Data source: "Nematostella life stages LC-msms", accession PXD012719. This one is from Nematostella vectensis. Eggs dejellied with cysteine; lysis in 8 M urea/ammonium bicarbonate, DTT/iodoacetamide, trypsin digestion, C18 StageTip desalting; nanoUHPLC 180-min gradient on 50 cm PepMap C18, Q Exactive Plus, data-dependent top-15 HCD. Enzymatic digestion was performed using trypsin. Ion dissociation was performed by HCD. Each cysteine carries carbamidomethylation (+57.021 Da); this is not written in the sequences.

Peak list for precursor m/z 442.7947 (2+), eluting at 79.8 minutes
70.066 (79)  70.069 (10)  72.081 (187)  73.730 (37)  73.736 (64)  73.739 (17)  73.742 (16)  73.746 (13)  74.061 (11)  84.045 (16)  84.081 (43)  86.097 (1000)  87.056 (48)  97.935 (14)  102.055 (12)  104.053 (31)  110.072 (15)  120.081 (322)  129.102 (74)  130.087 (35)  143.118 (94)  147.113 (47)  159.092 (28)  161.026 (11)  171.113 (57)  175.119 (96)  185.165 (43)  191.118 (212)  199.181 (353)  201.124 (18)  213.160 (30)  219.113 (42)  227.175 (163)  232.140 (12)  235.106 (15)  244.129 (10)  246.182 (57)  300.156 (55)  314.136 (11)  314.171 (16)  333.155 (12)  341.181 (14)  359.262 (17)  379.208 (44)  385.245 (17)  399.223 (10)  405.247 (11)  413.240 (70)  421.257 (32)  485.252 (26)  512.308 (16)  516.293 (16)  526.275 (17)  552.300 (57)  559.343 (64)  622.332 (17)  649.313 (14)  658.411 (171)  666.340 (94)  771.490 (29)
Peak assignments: 147.11 [y1], 246.18 [y2], 359.26 [y3], 559.34 [y5], 658.41 [y6], 771.49 [y7], 227.18 [b2], 129.10 [y1-18], 130.09 [y1-17], 199.18 [a2], 143.12 [int(VA-28)], 171.11 [int(VA)], 185.17 [int(LV-28)], 213.16 [int(LV)], 300.16 [int(VAE)], 314.17 [int(AEI)], 413.24 [int(LVAE)], 72.08 [imm(V)], 84.05 [imm(E-18)], 84.08 [imm(K-17)], 86.10 [imm(L/I)], 102.06 [imm(E)]
Possible sequences:
  LLVAEIVK, probability 0.99
Modified residues: none
Mass error: +0.7 ppm
Matched intensity: 63%
Bond coverage: 6 of 7
Protein: Tudor domain-containing protein (NEMVEDRAFT_v1g245679, A7SJJ0)
Location: 1404-1411
Taxon: Nematostella vectensis